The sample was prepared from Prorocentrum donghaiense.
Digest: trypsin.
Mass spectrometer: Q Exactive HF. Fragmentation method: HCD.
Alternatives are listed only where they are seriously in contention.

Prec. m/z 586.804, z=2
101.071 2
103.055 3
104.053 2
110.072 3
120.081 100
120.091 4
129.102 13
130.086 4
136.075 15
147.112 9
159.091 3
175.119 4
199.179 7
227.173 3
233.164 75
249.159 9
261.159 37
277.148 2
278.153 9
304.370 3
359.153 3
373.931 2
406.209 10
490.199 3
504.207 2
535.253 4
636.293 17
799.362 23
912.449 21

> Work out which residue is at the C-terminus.
K = lysine.

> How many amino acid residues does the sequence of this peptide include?
Number of residues: 10.

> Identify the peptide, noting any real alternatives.
- FLIYTEGAMK	confident

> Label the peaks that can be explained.
- 120.081: imm F
- 233.164: a2
- 261.159: b2
- 799.362: y7
- 912.449: y8
- 136.075: imm Y
- 129.102: y1-H2O
- 406.209: y4
- 147.112: y1
- 278.153: y2
- 199.179: int LI-CO
- 535.253: y5
- 130.086: y1-NH3
- 359.153: int TEGA
- 227.173: int LI
- 104.053: imm M